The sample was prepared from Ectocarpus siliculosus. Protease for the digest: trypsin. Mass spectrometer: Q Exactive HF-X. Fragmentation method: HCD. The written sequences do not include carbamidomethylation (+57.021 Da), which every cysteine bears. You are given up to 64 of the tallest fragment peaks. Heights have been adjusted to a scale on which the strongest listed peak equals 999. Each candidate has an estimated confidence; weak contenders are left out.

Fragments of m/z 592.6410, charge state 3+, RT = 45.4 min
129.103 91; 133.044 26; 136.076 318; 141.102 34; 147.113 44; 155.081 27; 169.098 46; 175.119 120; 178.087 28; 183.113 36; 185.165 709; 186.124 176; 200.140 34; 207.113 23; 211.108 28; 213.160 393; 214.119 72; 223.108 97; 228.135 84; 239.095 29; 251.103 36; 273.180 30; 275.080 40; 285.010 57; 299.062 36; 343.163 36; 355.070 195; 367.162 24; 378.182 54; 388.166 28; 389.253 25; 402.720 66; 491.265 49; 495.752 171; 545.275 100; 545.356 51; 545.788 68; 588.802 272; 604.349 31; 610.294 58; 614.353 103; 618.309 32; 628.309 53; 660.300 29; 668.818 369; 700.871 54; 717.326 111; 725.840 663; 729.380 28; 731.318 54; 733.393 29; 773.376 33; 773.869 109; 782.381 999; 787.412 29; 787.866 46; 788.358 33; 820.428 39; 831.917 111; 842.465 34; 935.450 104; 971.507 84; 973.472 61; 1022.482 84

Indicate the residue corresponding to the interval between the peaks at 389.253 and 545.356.
The residue matching the gap of 156.103 is arginine (R), residue mass 156.101.

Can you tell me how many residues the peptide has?
Number of residues: 16.

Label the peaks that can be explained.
{"175.119": "y1+ +R", "389.253": "y3+ +LT", "545.356": "y4+ +R", "273.180": "y4++", "402.720": "y7++ +SGD", "495.752": "y9++ +GE", "588.802": "y11++ +SV", "668.818": "y12++ +C", "725.840": "y13++ +N", "782.381": "y14++ +L", "831.917": "y15++ +V", "213.160": "b2+ +LV", "186.124": "y3-H2O++", "787.412": "y7-NH3+", "973.472": "y9-NH3+", "660.300": "y12-NH3++", "717.326": "y13-NH3++", "773.376": "y14-H2O++", "773.869": "y14-NH3++", "185.165": "a2+", "200.140": "int(LN-CO)", "228.135": "int(LN)", "275.080": "int(NC)", "388.166": "int(LNC)", "133.044": "Imm-C(cam)"}

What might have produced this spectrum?
LVLNCSVGESGDRLTR - confident, 99%

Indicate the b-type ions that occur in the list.
b2.

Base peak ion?
At m/z 782.381 the ion is y14++, which denotes the last 14 residues (LNCSVGESGDRLTR), charge 2+.

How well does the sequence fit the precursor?
Theoretical m/z = 592.6405, thus error = +0.9 ppm.

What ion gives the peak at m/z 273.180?
The peak at m/z 273.180 is the ion y4++, which here means the last 4 residues (RLTR), charge 2+.